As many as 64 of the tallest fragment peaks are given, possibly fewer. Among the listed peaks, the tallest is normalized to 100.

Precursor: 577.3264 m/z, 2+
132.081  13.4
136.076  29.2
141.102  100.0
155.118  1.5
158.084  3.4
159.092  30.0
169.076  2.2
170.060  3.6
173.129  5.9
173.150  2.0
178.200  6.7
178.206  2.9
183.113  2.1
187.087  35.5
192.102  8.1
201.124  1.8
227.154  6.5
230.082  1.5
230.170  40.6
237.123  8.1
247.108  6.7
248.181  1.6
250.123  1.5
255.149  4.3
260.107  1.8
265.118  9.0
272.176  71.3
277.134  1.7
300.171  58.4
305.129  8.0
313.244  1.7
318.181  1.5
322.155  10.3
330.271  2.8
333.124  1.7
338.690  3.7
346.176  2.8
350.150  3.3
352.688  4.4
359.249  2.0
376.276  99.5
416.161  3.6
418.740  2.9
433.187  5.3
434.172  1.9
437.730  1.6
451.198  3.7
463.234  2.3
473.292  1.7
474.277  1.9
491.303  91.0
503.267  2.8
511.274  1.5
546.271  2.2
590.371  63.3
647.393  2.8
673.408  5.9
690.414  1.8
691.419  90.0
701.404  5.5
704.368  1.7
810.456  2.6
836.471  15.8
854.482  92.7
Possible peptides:
1. LWYTVDK(tmt): 0.98
Mods: a TMT 6/10/11-plex tag on K7; Molecular formula: C53[13C]4H85N10[15N]O14; Error: +0.0 ppm; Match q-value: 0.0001; Order not fixed by the main ion series: L1-W2
Fragment ions: y1 = 376.276, y2 = 491.303, y3 = 590.371, y4 = 691.419, y5 = 854.482, b2 = 300.171, b3 = 463.234, y1-NH3 = 359.249, y2-H2O = 473.292, y2-NH3 = 474.277, y4-H2O = 673.408, y5-H2O = 836.471, y5-H2O 2+ = 418.740, b4-H2O = 546.271, a2 = 272.176, internal TV-CO = 173.129, internal TV-H2O = 183.113, internal TV = 201.124, internal YT-CO = 237.123, internal YT-H2O = 247.108, internal YT = 265.118, internal WY-CO = 322.155, internal WY = 350.150, internal WYT-H2O = 433.187, internal WYT = 451.198, imm. Y = 136.076, imm. W = 159.092, cleaved tag = 230.170

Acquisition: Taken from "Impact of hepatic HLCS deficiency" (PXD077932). Organism: Mus musculus. Experimental condition: run type: fraction series; material: liver; genotype: Hlcs floxed; time: 24 h fasted; tmt mix: eGFP-injected control and iCre-injected Hlcs liver knockout; fraction: 6. Protease used: trypsin. Instrument: Orbitrap Fusion Lumos, HCD.